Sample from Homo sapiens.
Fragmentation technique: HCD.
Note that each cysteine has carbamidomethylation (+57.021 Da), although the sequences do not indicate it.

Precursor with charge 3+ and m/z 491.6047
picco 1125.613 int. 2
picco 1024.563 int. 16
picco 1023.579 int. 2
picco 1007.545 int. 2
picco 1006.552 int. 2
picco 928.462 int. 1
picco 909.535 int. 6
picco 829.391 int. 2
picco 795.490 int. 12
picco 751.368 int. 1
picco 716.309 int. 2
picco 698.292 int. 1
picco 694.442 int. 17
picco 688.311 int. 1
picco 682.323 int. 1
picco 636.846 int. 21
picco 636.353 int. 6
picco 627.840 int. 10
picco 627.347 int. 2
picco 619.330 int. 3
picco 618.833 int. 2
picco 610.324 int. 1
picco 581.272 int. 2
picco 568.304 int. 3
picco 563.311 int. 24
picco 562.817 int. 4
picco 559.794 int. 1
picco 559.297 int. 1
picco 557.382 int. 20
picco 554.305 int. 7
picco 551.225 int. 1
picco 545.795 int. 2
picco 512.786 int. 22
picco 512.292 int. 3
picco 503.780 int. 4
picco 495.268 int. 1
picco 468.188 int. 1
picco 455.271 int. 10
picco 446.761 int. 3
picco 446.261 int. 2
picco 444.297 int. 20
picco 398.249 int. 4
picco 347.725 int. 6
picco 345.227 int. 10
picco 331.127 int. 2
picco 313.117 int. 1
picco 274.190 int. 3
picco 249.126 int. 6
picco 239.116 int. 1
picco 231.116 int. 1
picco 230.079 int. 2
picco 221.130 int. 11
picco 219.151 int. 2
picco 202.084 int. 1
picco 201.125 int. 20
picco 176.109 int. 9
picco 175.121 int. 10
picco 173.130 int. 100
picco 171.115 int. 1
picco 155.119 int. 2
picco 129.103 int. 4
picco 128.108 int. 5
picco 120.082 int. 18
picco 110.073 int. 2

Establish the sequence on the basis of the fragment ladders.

Precursor record: m/z 491.6047 | charge 3+ | neutral mass 1471.792 Da.

From the C-terminus, the y series, with water plus one proton (19.018) as its origin:
y1 175.121: +156.103 = R
y2 274.190: +99.069 = V
y3 345.227: +71.037 = A
y4 444.297: +99.070 = V
y5 557.382: +113.085 = L/I
y6 694.442: +137.060 = H
y7 795.490: +101.048 = T
y8 909.535: +114.045 = N
y9 1024.563: +115.028 = a gap consistent with D
y10 1125.613: +101.050 = T
From the last y ion to the whole peptide (MH+): 347.19 = a gap that this step does not resolve

That gives {347.19}T{115.028}NTHLVAVR; these steps do not settle the rest. Any L could be I.

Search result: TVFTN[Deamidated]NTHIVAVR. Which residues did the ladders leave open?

The gap of 347.19 is TVF, calculated 347.185.
The gap of 115.028 is N[Deamidated], calculated 115.027.
Calculated mass 1471.778 Da; observed 1471.792 Da.

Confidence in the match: 99%
Interpreted peaks: y1 = 175.121, y2 = 274.190, y3 = 345.227, y4 = 444.297, y5 = 557.382, y6 = 694.442, y6++ = 347.725, y7 = 795.490, y7++ = 398.249, y8 = 909.535, y8++ = 455.271, y9 = 1024.563, y9++ = 512.786, y10 = 1125.613, y10++ = 563.311, y11++ = 636.846, b2 = 201.125, y8-H2O++ = 446.261, y8-NH3++ = 446.761, y9-H2O = 1006.552, y9-NH3 = 1007.545, y9-H2O++ = 503.780, y10-H2O++ = 554.305, y11-H2O++ = 627.840, a2 = 173.130, int VA = 171.115, int N[Deamidated]N-CO = 202.084, int FT-CO = 221.130, int N[Deamidated]N = 230.079, int FT-H2O = 231.116, int TH = 239.116, int FT = 249.126, int TN[Deamidated]N-H2O = 313.117, int TN[Deamidated]N = 331.127, int N[Deamidated]NTH = 468.188, imm. H = 110.073, imm. F = 120.082